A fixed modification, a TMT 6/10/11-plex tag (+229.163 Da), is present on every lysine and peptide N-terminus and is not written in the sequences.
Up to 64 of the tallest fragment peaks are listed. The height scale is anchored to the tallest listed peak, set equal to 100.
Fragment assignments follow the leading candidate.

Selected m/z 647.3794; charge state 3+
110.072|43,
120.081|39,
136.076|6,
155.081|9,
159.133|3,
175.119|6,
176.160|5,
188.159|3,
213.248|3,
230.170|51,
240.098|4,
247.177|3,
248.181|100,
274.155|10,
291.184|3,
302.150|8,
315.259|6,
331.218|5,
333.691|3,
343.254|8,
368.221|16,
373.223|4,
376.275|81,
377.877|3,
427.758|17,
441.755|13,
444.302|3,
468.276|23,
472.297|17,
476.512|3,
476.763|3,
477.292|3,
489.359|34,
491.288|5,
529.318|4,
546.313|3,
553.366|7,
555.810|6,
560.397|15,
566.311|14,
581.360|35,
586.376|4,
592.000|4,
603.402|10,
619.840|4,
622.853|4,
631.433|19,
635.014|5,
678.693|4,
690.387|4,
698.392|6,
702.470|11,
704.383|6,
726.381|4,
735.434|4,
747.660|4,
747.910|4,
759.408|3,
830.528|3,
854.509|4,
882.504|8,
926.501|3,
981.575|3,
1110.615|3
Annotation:
376.275: y1+
489.359: y2+
560.397: y3+
631.433: y4+
702.470: y5+
830.528: y6+
331.218: b1+
468.276: b2+
581.360: b3+
291.184: b3++
735.434: b5+
368.221: b5++
882.504: b6+
441.755: b6++
981.575: b7+
491.288: b7++
1110.615: b8+
555.810: b8++
619.840: b9++
553.366: a3+
854.509: a6+
155.081: int. PG
302.150: int. PGF
110.072: immonium H
120.081: immonium F
230.170: tag ion
Likeliest peptide: THLPGFVEQAAALK
P(correct): 99%
PTMs: only the fixed ones
Monoisotopic mass: 1939.1297 Da
Precursor mass error: -6.9 ppm
Backbone bonds with an ion: 12 of 13
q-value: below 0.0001
Neutral mass: 1939.116 Da

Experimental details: Species of origin: Equus caballus. The sample: strain: Warmblood; material: gluteus medius muscle; mixed groups: myofibrillar myopathy and control horses in one TMT10 set; extract: RIPA buffer protein extract, tryptic peptides. Proteolysis: trypsin. The peptides were measured on Q Exactive HF.